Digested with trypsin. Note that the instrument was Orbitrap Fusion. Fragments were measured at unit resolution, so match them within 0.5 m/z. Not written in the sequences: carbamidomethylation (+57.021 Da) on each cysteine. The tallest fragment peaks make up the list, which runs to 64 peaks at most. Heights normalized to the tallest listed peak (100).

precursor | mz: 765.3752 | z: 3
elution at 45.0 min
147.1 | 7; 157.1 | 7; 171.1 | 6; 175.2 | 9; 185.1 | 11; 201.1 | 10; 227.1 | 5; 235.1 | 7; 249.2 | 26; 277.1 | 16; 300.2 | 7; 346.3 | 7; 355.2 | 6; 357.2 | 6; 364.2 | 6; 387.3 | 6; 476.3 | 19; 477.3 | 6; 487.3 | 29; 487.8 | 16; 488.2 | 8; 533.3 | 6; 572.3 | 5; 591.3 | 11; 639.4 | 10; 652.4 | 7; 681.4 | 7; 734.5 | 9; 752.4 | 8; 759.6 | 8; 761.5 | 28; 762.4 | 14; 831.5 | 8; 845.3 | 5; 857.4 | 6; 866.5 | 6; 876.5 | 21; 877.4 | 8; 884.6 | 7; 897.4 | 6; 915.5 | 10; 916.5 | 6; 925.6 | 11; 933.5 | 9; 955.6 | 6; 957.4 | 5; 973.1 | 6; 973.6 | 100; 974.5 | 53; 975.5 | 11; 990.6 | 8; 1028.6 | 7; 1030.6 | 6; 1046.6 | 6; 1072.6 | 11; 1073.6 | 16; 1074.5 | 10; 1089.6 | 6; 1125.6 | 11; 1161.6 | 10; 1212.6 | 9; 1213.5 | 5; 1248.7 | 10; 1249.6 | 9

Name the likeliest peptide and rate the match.
LYSFSTYALSSTPDGLDMGLR (99%)

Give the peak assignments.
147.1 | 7 unknown; 157.1 | 7 y1-H2O; 171.1 | 6 unknown; 175.2 | 9 y1; 185.1 | 11 unknown; 201.1 | 10 unknown; 227.1 | 5 unknown; 235.1 | 7 unknown; 249.2 | 26 a2; 277.1 | 16 b2; 300.2 | 7 unknown; 346.3 | 7 b3-H2O; 355.2 | 6 unknown; 357.2 | 6 unknown; 364.2 | 6 b3; 387.3 | 6 unknown; 476.3 | 19 y4; 477.3 | 6 y4 iso1; 487.3 | 29 y9²⁺; 487.8 | 16 unknown; 488.2 | 8 unknown; 533.3 | 6 unknown; 572.3 | 5 y11-H2O²⁺; 591.3 | 11 y5; 639.4 | 10 unknown; 652.4 | 7 b12-H2O²⁺; 681.4 | 7 unknown; 734.5 | 9 unknown; 752.4 | 8 unknown; 759.6 | 8 parent-H2O³⁺; 761.5 | 28 y7; 762.4 | 14 y7 iso1; 831.5 | 8 unknown; 845.3 | 5 unknown; 857.4 | 6 unknown; 866.5 | 6 unknown; 876.5 | 21 y8; 877.4 | 8 y8 iso1; 884.6 | 7 unknown; 897.4 | 6 unknown; 915.5 | 10 b8-H2O; 916.5 | 6 b8-H2O iso1; 925.6 | 11 unknown; 933.5 | 9 b8; 955.6 | 6 unknown; 957.4 | 5 unknown; 973.1 | 6 unknown; 973.6 | 100 y9; 974.5 | 53 y9 iso1; 975.5 | 11 unknown; 990.6 | 8 unknown; 1028.6 | 7 b9-H2O; 1030.6 | 6 unknown; 1046.6 | 6 b9; 1072.6 | 11 unknown; 1073.6 | 16 unknown; 1074.5 | 10 unknown; 1089.6 | 6 unknown; 1125.6 | 11 unknown; 1161.6 | 10 y11; 1212.6 | 9 unknown; 1213.5 | 5 unknown; 1248.7 | 10 y12; 1249.6 | 9 y12 iso1